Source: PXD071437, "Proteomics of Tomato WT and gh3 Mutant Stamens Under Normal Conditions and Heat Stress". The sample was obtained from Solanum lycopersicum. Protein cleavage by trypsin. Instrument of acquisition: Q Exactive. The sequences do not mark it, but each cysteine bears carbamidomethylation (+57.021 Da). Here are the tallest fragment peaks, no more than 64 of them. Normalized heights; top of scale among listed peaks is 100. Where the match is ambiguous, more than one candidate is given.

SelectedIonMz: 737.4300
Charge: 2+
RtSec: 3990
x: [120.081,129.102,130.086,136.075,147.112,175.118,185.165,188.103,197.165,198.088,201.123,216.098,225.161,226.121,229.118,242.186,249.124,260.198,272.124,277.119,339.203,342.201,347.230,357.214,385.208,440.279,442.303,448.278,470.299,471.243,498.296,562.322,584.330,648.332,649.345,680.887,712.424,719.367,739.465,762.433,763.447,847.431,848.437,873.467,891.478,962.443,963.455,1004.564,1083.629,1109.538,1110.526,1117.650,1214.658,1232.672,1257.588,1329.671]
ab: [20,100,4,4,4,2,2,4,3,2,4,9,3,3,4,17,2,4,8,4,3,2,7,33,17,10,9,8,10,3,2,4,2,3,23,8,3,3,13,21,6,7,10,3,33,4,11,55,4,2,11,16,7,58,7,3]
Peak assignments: 147.112 y(1); 260.198 y(2); 347.230 y(3); 448.278 y(4); 562.322 y(5); 649.345 y(6); 762.433 y(7); 891.478 y(8); 1004.564 y(9); 1117.650 y(10); 1232.672 y(11); 680.887 y(12)++; 242.186 b(2); 357.214 b(3); 470.299 b(4); 712.424 b(6); 1214.658 b(11); 129.102 y(1)-H2O; 130.086 y(1)-NH3; 873.467 y(8)-H2O; 225.161 b(2)-NH3; 339.203 b(3)-H2O; 442.303 a(4); 188.103 int. NT-CO; 198.088 int. NT-H2O; 201.123 int. IS; 216.098 int. NT; 229.118 int. DI; 342.201 int. DIL; 471.243 int. DILE
Candidate: LKDILEISNTSLK (confidence 0.99)
Precursor neutral mass: 1472.845 Da
Stretches of unproven order: none